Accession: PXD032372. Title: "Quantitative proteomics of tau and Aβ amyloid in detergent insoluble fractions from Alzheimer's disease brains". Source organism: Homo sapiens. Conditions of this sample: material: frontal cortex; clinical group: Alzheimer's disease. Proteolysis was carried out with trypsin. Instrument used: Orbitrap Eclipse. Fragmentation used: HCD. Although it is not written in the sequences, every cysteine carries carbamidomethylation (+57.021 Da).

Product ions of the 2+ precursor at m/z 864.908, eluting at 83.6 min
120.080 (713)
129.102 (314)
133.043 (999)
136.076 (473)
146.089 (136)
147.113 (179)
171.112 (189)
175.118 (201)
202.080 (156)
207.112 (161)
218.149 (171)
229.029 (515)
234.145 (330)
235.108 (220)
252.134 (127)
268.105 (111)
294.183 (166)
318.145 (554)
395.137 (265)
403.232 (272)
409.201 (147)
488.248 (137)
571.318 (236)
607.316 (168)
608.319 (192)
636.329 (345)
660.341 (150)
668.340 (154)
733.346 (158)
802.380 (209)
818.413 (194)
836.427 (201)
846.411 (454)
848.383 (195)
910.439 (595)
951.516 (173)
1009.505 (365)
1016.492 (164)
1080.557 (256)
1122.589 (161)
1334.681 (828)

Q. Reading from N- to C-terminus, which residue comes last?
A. K = lysine.

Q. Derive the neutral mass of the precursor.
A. Result 1727.801 Da; calc: (m/z − 1.00728) × 2.

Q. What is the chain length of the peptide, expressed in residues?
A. The peptide is 15 residues long.

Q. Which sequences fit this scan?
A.
1) YACPDLVSQSGFWAK - confident, 99%

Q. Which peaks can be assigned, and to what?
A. Imm-C(cam) at 133.043, y12 at 1334.681, Imm-F at 120.080, y8 at 910.439, Imm-Y at 136.076, y9 at 1009.505, y1-H2O at 129.102, b3 at 395.137, b2 at 235.108, y5 at 608.319, y1 at 147.113, y2 at 218.149, a2 at 207.112, y10 at 1122.589

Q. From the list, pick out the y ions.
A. y1, y2, y5, y8, y9, y10 and y12.

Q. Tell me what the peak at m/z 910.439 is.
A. m/z 910.439 is assigned as y8, that is, the last 8 residues (SQSGFWAK), charge 1+.

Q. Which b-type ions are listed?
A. b2 and b3.

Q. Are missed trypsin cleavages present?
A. No, none.